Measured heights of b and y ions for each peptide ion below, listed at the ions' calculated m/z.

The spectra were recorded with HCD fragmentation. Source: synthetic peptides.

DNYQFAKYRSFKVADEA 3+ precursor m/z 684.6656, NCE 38
    219.10/7.1 [y2]
    230.08/100.0 [b2]
    334.12/4.3 [y3]
    393.14/18.0 [b3]
    405.16/1.8 [y4]
    593.30/3.0 [y10²⁺]
    632.33/3.7 [y6]
    657.35/7.8 [y11²⁺]
    692.86/6.3 [y12²⁺]
    766.40/13.6 [y13²⁺]
    774.88/2.6 [b12²⁺]
    830.43/6.2 [y14²⁺]
    859.94/2.9 [b14²⁺]
    911.96/3.3 [y15²⁺]
    1022.53/3.1 [y9]
    1185.59/4.5 [y10]
    1313.68/7.3 [y11]
    1384.72/4.1 [y12]
    1531.79/3.2 [y13]

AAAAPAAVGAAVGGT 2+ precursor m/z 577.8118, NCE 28
    120.07/17.6 [y1]
    143.08/20.2 [b2]
    177.09/13.9 [y2]
    214.12/100.0 [b3]
    234.11/6.6 [y3]
    285.16/54.6 [b4]
    333.18/16.7 [y4]
    382.21/11.4 [b5]
    404.21/5.7 [y5]
    453.25/16.8 [b6]
    475.25/2.7 [y6]
    524.28/22.4 [b7]
    532.27/31.0 [y7]
    623.35/26.4 [b8]
    631.34/13.5 [y8]
    680.37/12.1 [b9]
    702.38/2.0 [y9]
    751.41/16.7 [b10]
    822.45/19.1 [b11]
    870.47/18.2 [y11]
    921.52/6.3 [b12]
    941.51/3.1 [y12]
    978.54/2.8 [b13]
    1035.56/1.6 [b14]

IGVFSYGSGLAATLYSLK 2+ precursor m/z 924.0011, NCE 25
    147.11/5.5 [y1]
    171.11/4.5 [b2]
    260.20/4.8 [y2]
    270.18/27.6 [b3]
    347.23/19.3 [y3]
    417.25/11.1 [b4]
    504.28/8.8 [b5]
    510.29/17.3 [y4]
    623.38/7.5 [y5]
    667.34/13.2 [b6]
    672.36/7.9 [y13²⁺]
    715.88/4.8 [y14²⁺]
    724.37/2.7 [b7]
    724.42/13.6 [y6]
    789.41/32.1 [y15²⁺]
    795.46/21.9 [y7]
    811.40/3.7 [b8]
    838.95/5.7 [y16²⁺]
    866.50/37.2 [y8]
    868.42/6.4 [b9]
    979.58/11.6 [y9]
    981.50/8.5 [b10]
    1036.60/37.9 [y10]
    1052.54/6.7 [b11]
    1123.64/29.0 [y11]
    1180.66/100.0 [y12]
    1224.63/2.1 [b13]
    1337.71/1.6 [b14]
    1343.72/51.2 [y13]
    1430.75/49.3 [y14]
    1577.82/18.5 [y15]

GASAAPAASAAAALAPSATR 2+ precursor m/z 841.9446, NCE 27
    175.12/13.3 [y1]
    216.10/24.0 [b3]
    287.14/20.7 [b4]
    358.17/17.9 [b5]
    455.22/4.9 [b6]
    500.28/7.0 [y11²⁺]
    531.29/81.1 [y5]
    602.33/67.1 [y6]
    684.33/28.5 [b9]
    715.41/39.6 [y7]
    755.37/18.1 [b10]
    786.45/49.2 [y8]
    826.41/13.5 [b11]
    857.48/54.4 [y9]
    897.44/7.1 [b12]
    928.52/57.2 [y10]
    968.48/11.3 [b13]
    999.56/100.0 [y11]
    1081.56/9.5 [b14]